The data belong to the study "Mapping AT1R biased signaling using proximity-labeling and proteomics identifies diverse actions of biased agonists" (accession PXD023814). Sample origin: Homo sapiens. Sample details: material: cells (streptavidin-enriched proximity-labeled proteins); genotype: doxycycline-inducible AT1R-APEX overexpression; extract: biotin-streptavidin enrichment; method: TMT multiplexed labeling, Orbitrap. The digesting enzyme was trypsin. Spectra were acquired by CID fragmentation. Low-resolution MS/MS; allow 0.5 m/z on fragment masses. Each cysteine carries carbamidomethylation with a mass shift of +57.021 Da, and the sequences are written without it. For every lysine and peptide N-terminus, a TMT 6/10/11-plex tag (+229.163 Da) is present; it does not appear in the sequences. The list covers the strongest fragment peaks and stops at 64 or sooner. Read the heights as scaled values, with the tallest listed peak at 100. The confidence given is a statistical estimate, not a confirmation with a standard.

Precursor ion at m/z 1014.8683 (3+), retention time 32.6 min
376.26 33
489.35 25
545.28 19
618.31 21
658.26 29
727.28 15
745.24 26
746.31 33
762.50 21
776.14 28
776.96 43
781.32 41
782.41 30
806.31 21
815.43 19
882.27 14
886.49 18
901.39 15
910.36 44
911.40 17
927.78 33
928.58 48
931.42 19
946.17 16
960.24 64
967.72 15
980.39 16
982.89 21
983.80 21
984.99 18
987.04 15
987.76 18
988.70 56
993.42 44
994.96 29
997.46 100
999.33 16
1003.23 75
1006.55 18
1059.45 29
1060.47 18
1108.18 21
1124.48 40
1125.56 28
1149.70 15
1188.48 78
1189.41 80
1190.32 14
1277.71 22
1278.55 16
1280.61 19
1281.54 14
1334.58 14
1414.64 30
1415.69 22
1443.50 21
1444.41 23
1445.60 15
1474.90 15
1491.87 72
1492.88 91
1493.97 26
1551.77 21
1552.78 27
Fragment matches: 1188.48 (b8); 1491.87 (y11); 960.24 (b15^2); 993.42 (y6-H2O); 910.36 (y5); 781.32 (y4); 1124.48 (y7); 376.26 (y1); 927.78 (y14^2); 746.31 (y11^2); 1414.64 (b10); 658.26 (b4); 1059.45 (b7); 776.14 (b11^2); 1125.56 (y7 13C); 745.24 (b5); 489.35 (y2); 1415.69 (b10 13C); 1277.71 (b20^2); 618.31 (y3); 1551.77 (b11); 545.28 (b3); 815.43 (y12^2); 931.42 (b6); 1280.61 (y9); 1060.47 (b7 13C); 911.40 (y5 13C); 727.28 (b5-H2O); 901.39 (b14-H2O^2); 1149.70 (y17^2); 1281.54 (y9 13C); 882.27 (b13^2); 1334.58 (b21^2)
Proposed peptide: SVELSWQEPEHPNGVITEYEIK (confidence 0.99)
Modifications: only the fixed ones; Intensity explained: 50%; Bond coverage: 15 of 21; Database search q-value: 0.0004; Protein match: Ephrin type-A receptor 7 (EPHA7, Q15375); Protein positions: 458-479; Organism: Homo sapiens; Order taken from the database: S1-E3, P9-E10, P12-N13, G14-V15, I16-T17